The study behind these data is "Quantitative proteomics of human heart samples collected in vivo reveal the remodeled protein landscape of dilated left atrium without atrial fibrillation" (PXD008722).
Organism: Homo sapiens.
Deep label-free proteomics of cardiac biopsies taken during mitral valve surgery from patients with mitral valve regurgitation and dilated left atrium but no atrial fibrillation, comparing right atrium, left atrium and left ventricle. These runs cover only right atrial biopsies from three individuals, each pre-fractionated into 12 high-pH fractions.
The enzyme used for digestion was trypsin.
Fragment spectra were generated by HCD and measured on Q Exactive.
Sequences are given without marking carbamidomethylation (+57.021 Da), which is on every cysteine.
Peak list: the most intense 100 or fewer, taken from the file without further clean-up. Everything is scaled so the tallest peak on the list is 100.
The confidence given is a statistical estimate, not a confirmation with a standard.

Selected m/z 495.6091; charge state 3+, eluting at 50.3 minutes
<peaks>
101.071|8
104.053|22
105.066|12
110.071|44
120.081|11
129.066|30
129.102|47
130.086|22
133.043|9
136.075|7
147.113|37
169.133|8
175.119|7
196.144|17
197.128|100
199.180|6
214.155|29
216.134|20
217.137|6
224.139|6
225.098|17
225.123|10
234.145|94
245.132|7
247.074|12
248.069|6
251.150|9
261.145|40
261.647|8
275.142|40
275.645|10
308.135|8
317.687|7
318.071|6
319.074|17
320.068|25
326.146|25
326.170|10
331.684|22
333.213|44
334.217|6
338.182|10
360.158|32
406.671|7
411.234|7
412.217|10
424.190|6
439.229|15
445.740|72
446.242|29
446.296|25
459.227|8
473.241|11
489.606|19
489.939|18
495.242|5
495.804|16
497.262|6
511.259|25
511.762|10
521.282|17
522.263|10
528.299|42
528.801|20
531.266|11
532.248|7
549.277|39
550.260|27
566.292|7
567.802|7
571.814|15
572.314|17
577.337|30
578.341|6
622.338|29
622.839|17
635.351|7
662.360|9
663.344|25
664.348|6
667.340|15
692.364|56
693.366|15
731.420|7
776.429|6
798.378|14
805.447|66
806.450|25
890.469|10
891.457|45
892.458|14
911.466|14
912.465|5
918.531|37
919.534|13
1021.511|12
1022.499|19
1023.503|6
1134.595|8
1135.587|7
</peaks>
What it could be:
1) QITSHLLDMLVSK (prob. 99%)
PTMs: none; Formula: C65H113N17O20S; Theoretical neutral mass: 1483.8069 Da; Mass error: -0.9 ppm; Intensity explained: 75%; Bonds covered: 11 of 12; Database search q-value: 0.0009; Source protein: Protein unc-45 homolog B (UNC45B, Q8IWX7); Organism: Homo sapiens; Order taken from the database: Q1-I2
Annotated peaks: 101.071 = a1; 104.053 = immonium M; 110.071 = immonium H; 129.102 = y1-H2O; 130.086 = y1-NH3; 147.113 = y1; 214.155 = a2; 216.134 = y2-H2O; 217.137 = ML-CO internal; 224.139 = b2-H2O; 225.098 = SH internal; 225.123 = b2-NH3; 234.145 = y2; 245.132 = ML internal; 247.074 = DM internal; 251.150 = HL internal; 275.142 = b5-H2O^2+; 275.645 = b5-H2O^2+ iso1; 308.135 = TSH-H2O internal; 326.146 = TSH internal; 326.170 = b3-NH3; 331.684 = b6-H2O^2+; 333.213 = y3; 334.217 = y3 iso1; 338.182 = SHL internal; 360.158 = LDM internal; 412.217 = b4-H2O; 439.229 = ITSH internal; 445.740 = b8-H2O^2+; 446.242 = b8-H2O^2+ iso1; 446.296 = y4; 459.227 = DMLV internal; 473.241 = LLDM internal; 489.606 = parent-H2O^3+; 489.939 = parent-H2O^3+ iso1; 511.259 = b9-H2O^2+; 511.762 = b9-H2O^2+ iso1; 528.299 = y9^2+; 528.801 = y9^2+ iso1; 549.277 = b5-H2O; 550.260 = b5-NH3; 567.802 = b10-H2O^2+; 571.814 = y10^2+; 572.314 = y10^2+ iso1; 577.337 = y5; 578.341 = y5 iso1; 622.338 = y11^2+; 622.839 = y11^2+ iso1; 662.360 = b6-H2O; 663.344 = b6-NH3; 664.348 = b6-NH3 iso1; 692.364 = y6; 693.366 = y6 iso1; 776.429 = b7-NH3; 805.447 = y7; 806.450 = y7 iso1; 890.469 = b8-H2O; 891.457 = b8-NH3; 892.458 = b8-NH3 iso1; 918.531 = y8; 919.534 = y8 iso1; 1021.511 = b9-H2O; 1022.499 = b9-NH3; 1023.503 = b9-NH3 iso1; 1134.595 = b10-H2O